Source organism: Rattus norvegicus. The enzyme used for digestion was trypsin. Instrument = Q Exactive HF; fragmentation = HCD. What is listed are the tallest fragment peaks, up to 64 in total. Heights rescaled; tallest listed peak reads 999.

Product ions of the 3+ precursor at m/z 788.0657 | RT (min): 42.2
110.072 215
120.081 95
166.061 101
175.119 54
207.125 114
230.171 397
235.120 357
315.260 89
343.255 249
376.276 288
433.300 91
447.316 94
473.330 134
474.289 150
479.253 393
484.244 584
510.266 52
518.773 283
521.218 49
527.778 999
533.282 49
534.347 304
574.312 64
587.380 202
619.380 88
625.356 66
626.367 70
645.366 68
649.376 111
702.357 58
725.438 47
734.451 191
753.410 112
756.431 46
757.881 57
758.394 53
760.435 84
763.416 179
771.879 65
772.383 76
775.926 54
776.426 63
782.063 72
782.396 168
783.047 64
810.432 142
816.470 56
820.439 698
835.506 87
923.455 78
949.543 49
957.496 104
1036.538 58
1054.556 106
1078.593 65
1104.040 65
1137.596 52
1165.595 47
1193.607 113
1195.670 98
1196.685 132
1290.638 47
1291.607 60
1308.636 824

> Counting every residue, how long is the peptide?
It has 17 residues.

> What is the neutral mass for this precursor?
2361.175 Da, found by subtracting 1.00728 from the m/z and multiplying the difference by 3.

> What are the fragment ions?
y1 +K(+229.16): 376.276
y2 +A: 447.316
y3 +S: 534.347
y4 +D: 649.376
y5 +N: 763.416
y6 +G: 820.439
y7 +H: 957.496
y7^2+: 479.253
y8 +P: 1054.556
y8^2+: 527.778
b1 +(+229.16)-I: 343.255
b2 +M: 474.289
b3 +L: 587.380
b4 +F: 734.451
b5 +T: 835.506
b6 +N: 949.543
b7 +E: 1078.593
b8 +D: 1193.607
b9 +D: 1308.636
b11^2+ +PH: 771.879
y8-H2O: 1036.538
y8-H2O^2+: 518.773
b9-H2O: 1290.638
b9-NH3: 1291.607
a1: 315.260
parent-H2O^3+: 782.063
parent-NH3^3+: 782.396
int(PH-CO): 207.125
int(PH): 235.120
imm H: 110.072
imm F: 120.081
tag ion: 230.171
b11^2+ iso1: 772.383

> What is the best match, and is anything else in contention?
- (+229.16)-IMLFTNEDDPHGNDSAK(+229.16) (0.99)

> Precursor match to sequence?
The calculated m/z equals 788.0632; accordingly, the error equals +3.2 ppm.

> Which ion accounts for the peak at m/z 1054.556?
m/z 1054.556 = y8; the last 8 residues (PHGNDSAK), charge 1+.

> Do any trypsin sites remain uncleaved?
There are none.

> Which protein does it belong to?
X-ray repair cross-complementing protein 6 (G22p1, Q8VIB1), residues 164 to 180 (not unique: other genes encoding it, 1).